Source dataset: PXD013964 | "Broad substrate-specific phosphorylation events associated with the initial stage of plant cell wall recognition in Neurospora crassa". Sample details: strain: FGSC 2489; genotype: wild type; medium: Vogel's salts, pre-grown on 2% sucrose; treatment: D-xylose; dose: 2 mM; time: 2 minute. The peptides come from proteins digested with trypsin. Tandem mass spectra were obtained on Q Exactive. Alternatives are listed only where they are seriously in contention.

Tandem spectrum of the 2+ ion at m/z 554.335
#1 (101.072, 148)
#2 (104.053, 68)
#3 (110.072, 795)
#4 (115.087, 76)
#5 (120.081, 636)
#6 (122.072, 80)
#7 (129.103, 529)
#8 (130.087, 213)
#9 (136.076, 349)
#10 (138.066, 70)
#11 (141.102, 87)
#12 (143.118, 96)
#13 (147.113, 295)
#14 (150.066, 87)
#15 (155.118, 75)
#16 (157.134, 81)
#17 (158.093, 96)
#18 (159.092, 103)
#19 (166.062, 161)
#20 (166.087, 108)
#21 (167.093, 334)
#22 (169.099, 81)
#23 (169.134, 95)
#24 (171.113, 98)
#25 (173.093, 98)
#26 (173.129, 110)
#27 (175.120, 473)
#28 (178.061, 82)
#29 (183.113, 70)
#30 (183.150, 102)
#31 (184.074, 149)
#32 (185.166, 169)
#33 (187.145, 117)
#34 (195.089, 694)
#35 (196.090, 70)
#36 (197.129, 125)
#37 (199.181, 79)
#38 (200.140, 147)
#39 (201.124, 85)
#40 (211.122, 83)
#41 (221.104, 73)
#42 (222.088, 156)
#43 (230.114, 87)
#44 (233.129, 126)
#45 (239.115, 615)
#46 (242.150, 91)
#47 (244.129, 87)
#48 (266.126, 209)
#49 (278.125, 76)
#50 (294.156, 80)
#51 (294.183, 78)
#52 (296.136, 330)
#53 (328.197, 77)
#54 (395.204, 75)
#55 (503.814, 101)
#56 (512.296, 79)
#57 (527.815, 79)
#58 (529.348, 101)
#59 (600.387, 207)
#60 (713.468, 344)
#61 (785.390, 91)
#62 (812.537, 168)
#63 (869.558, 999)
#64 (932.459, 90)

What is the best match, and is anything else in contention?
THGVLAALGLR [99%]

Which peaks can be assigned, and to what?
869.558 is y9, 110.072 is imm. H, 239.115 is b2, 175.120 is y1, 713.468 is y7, 296.136 is b3, 600.387 is y6, 812.537 is y8, 529.348 is y5, 503.814 is y10++, 158.093 is y1-NH3, 242.150 is internal ALG, 211.122 is a2, 294.156 is internal HGV, 328.197 is y3-NH3, 278.125 is b3-H2O, 395.204 is b4, 221.104 is b2-H2O

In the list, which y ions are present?
y1, y5, y6, y7, y8, y9 and y10.

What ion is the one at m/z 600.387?
m/z 600.387 is y6: the last 6 residues (AALGLR), charge 1+.

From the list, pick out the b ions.
b2, b3 and b4.